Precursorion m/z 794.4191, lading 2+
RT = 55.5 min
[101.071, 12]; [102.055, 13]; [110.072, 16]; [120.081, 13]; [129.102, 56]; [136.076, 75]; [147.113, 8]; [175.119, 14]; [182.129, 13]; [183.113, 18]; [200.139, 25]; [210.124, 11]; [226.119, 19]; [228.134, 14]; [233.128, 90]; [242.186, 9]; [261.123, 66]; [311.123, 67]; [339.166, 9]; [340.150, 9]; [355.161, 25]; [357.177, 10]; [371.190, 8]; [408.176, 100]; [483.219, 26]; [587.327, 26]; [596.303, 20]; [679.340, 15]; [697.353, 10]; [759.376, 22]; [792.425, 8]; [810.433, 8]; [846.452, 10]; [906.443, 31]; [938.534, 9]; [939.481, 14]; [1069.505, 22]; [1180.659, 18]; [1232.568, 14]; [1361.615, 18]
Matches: {"LKPQEQLTLEPYE": "65%"}
Explained peaks: 101.071 imm(Q), 102.055 imm(E), 136.076 imm(Y), 242.186 b_2, 311.123 y_2, 355.161 internal PQE, 371.190 internal EQL, 408.176 y_3, 483.219 internal PQEQ, 596.303 internal PQEQL, 697.353 internal PQEQLT, 938.534 b_8, 1180.659 b_10, 1232.568 y_10-NH3

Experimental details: The sample derives from Drosophila melanogaster. The proteins underwent trypsin digestion. Acquisition details: instrument Q Exactive, fragmentation HCD.